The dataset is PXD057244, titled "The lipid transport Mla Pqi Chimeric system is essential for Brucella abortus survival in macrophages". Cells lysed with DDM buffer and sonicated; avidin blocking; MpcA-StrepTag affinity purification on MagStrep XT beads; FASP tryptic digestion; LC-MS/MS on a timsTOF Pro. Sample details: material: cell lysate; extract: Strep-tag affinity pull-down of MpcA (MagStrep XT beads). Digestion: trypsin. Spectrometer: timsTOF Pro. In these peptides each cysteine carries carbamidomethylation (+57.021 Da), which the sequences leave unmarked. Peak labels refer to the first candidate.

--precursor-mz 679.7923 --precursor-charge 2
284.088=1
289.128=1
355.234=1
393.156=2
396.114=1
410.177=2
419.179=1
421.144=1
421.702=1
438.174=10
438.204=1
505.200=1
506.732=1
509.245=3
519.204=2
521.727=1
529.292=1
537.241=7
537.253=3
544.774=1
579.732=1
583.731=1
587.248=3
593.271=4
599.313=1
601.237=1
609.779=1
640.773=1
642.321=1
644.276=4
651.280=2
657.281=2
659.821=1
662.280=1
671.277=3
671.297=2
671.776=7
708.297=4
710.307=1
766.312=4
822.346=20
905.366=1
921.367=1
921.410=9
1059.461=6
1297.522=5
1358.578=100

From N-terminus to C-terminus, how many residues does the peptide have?
The peptide is 12 residues long.

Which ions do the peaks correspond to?
| m/z | ion |
|---|---|
| 284.088 | b3-NH3 |
| 410.177 | a4 |
| 421.144 | b4-NH3 |
| 438.174 | b4 |
| 509.245 | a5 |
| 519.204 | b10-H2O 2+ |
| 537.241 | b5 |
| 583.731 | b11-H2O 2+ |
| 587.248 | y10 2+ |
| 593.271 | y5 |
| 644.276 | y11 2+ |
| 651.280 | b6 |
| 671.277 | parent-NH3 2+ |
| 708.297 | y6 |
| 766.312 | b7 |
| 822.346 | y7 |
| 921.410 | y8 |
| 1358.578 | parent |

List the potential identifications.
ANDHVNDTGMER
Estimated probability: 99%
Lower-ranked matches: none

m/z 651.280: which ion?
The ion b6 accounts for m/z 651.280: the first 6 residues (ANDHVN), charge 1+.

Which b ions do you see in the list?
b4, b5, b6 and b7.

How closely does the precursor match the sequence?
Error +1.4 ppm vs. calculated m/z 679.7913.

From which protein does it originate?
Proline-rich extensin (BruAb2_0441, Q578R9), residues 105 to 116.